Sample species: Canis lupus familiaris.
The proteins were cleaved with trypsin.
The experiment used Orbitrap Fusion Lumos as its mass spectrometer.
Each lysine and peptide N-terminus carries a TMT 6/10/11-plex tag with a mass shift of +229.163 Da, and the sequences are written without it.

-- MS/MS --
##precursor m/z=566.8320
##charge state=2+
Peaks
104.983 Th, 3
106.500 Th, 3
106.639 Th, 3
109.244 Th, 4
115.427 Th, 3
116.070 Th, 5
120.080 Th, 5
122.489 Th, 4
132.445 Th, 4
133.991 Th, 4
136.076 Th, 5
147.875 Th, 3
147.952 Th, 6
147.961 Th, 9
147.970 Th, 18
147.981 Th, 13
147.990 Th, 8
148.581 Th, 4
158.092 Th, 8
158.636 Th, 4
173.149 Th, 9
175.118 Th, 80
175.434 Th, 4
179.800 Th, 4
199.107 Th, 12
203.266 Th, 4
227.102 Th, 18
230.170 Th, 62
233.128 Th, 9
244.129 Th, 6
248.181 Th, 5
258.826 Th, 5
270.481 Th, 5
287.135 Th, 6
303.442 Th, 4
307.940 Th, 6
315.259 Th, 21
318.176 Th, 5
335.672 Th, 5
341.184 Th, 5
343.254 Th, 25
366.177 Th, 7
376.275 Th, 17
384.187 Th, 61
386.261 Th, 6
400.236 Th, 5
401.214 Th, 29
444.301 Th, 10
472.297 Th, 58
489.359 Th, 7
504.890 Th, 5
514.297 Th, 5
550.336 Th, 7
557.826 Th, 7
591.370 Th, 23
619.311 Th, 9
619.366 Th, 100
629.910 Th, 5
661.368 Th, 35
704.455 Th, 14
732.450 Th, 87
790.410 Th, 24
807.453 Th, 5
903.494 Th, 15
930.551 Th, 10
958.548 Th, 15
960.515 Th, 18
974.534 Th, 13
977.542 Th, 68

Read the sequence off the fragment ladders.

The precursor, m/z 566.8320 with charge state 2+, has neutral mass 1131.649 Da.

y series, read from the C-terminus, beginning at water plus a proton (19.018):
y1 175.118: +156.100 = R
y3 401.214: +226.096 = a gap, perhaps E + P
y4 514.297: +113.083 = L/I
y5 661.368: +147.071 = F
y6 790.410: +129.042 = E
From the last y ion to the intact peptide (MH+): 342.25 = L/I with the terminal +229.16

b ladder, starting at 1.007 for a proton, read from the N-terminus:
b1 343.254: +342.247 = L/I with the terminal +229.16
b2 472.297: +129.043 = E
b3 619.366: +147.069 = F
b4 732.450: +113.084 = L/I
b6 958.548: +226.098 = a gap, perhaps E + P
Step from the final b ion to the whole peptide (MH+ - H2O): 156.10 = R

Result: LEFL[226.098 Da]R, incomplete where a mass is shown. L = Leu or Ile.

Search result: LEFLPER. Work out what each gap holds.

PE accounts for the 226.098 gap (calc. 226.095).
Its calculated mass is 1131.649 Da, and the precursor gives 1131.649.

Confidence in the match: 0.95
Assignments:
175.118  y1
401.214  y3
514.297  y4
661.368  y5
790.410  y6
343.254  b1
472.297  b2
619.366  b3
732.450  b4
958.548  b6
158.092  y1-NH3
287.135  y2-NH3
384.187  y3-NH3
315.259  a1
444.301  a2
591.370  a3
704.455  a4
930.551  a6
557.826  parent-H2O^2
199.107  internal-PE-CO
227.102  internal-PE
120.080  imm F
230.170  whole tag